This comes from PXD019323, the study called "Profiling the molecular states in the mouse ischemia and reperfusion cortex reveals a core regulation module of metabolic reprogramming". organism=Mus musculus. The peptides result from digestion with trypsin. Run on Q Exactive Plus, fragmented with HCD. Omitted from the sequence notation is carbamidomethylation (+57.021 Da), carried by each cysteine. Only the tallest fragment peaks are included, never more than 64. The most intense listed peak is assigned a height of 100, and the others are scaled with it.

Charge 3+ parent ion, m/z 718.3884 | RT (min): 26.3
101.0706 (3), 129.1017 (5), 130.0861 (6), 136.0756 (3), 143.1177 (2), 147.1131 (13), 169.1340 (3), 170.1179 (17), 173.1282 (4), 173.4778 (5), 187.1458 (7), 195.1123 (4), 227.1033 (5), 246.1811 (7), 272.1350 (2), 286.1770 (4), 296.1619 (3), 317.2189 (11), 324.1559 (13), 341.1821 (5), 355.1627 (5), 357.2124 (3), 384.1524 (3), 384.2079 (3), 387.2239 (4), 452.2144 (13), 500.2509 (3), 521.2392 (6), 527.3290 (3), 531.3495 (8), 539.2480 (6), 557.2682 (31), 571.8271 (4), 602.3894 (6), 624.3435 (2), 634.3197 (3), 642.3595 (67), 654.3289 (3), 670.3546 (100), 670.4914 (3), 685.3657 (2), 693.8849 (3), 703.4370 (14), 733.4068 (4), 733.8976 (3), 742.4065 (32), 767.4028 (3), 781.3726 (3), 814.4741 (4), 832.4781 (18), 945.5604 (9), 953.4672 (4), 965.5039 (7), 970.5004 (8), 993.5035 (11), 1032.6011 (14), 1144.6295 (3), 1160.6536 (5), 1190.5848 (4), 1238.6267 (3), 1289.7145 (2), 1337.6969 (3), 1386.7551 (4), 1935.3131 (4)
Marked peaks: 101.0706 (immonium Q), 129.1017 (y1-H2O), 130.0861 (y1-NH3), 147.1131 (y1), 195.1123 (int. PP), 227.1033 (int. PE), 246.1811 (y2), 272.1350 (b2), 286.1770 (int. AK[hydroxyisobutyryl]), 317.2189 (y3), 324.1559 (int. PPE), 355.1627 (int. PEQ), 357.2124 (int. AK[hydroxyisobutyryl]A), 384.1524 (b3-NH3), 384.2079 (b7²⁺), 387.2239 (int. TAK[hydroxyisobutyryl]), 452.2144 (int. PPEQ), 500.2509 (b4), 531.3495 (y4), 539.2480 (int. PPEQS), 557.2682 (b5), 571.8271 (y10-H2O²⁺), 602.3894 (y5), 642.3595 (a6), 670.3546 (b6), 685.3657 (y12-NH3²⁺), 693.8849 (y12²⁺), 703.4370 (y6), 733.4068 (y13-H2O²⁺), 733.8976 (y13-NH3²⁺), 742.4065 (y13²⁺), 767.4028 (b7), 814.4741 (y7-H2O), 832.4781 (y7), 945.5604 (y8), 965.5039 (a9), 993.5035 (b9), 1032.6011 (y9), 1160.6536 (y10), 1190.5848 (b11-H2O), 1289.7145 (y11), 1386.7551 (y12)
Possible identities:
* DREVGIPPEQSLETAK[hydroxyisobutyryl]AVK	0.90
Modified residues: hydroxyisobutyrylation on K16; Molecular formula: C93H157N25O33; Calculated monoisotopic mass: 2152.1376 Da; Explained intensity: 83%; Backbone bonds with an ion: 16 of 18; Protein match: Actin-related protein 3 (Actr3, Q99JY9); Protein positions: 210-228; Observed mass: 2152.143 Da